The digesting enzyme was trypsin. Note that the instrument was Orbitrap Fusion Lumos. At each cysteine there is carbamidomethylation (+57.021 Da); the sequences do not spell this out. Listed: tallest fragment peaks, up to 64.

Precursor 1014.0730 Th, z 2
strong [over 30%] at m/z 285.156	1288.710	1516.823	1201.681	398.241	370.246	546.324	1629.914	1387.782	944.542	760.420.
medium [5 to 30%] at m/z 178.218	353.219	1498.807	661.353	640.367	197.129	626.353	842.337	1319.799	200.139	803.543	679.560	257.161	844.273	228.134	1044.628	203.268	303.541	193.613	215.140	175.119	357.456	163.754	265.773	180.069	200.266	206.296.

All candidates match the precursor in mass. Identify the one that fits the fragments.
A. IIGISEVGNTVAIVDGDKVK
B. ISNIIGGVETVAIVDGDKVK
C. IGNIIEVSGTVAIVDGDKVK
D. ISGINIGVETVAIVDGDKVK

Answer: C
Compare the matched b and y ions: 4 for A, 4 for B, 12 for C and 4 for D.

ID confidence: 99%
Ions assigned: 546.324: y5, 661.353: y6, 760.420: y7, 944.542: y9, 1201.681: y12, 1288.710: y13, 1387.782: y14, 1516.823: y15, 1629.914: y16, 285.156: b3, 398.241: b4, 640.367: b6, 1498.807: y15-H2O, 257.161: a3, 370.246: a4, 200.139: internal-NI-CO, 228.134: internal-NI